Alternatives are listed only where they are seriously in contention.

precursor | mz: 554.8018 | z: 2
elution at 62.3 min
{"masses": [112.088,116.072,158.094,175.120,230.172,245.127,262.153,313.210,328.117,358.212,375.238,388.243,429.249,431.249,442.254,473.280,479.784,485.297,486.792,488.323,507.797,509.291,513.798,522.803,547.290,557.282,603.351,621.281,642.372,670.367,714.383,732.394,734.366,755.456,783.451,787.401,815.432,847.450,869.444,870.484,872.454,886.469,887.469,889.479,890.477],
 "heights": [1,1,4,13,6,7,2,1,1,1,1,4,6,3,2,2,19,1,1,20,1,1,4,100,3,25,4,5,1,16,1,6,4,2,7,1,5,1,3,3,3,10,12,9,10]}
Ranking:
* (+229.16)-M(+15.99)EDLISR (prob. 0.99)
Elemental formula: C43[13C]4H82N11[15N]O16S
Monoisotopic mass: 1107.5797 Da
Bonds covered: 6 of 6
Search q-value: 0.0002
From protein: CBS domain containing protein (Dhaf_3340, B8G2K8)
Protein positions: 93-99
Observed mass: 1107.589 Da
Annotation:
  175.120 y_1
  262.153 y_2
  375.238 y_3
  488.323 y_4
  603.351 y_5
  732.394 y_6
  621.281 b_3
  734.366 b_4
  847.450 b_5
  158.094 y_1-NH3
  245.127 y_2-NH3
  358.212 y_3-NH3
  714.383 y_6-H2O
  442.254 b_2-CH4SO
  557.282 b_3-CH4SO
  670.367 b_4-CH4SO
  783.451 b_5-CH4SO
  870.484 b_6-CH4SO
  522.803 p-CH4SO++
  112.088 immonium R-NH3
  230.172 tag ion

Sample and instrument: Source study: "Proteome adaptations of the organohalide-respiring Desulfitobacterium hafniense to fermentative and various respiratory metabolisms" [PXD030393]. The sample was obtained from Desulfitobacterium hafniense DCB-2. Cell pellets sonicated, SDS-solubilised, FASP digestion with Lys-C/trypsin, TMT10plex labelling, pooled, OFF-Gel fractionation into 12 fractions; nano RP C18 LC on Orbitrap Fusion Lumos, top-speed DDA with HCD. Protein cleavage by trypsin. Run on Orbitrap Fusion Lumos, fragmented with HCD.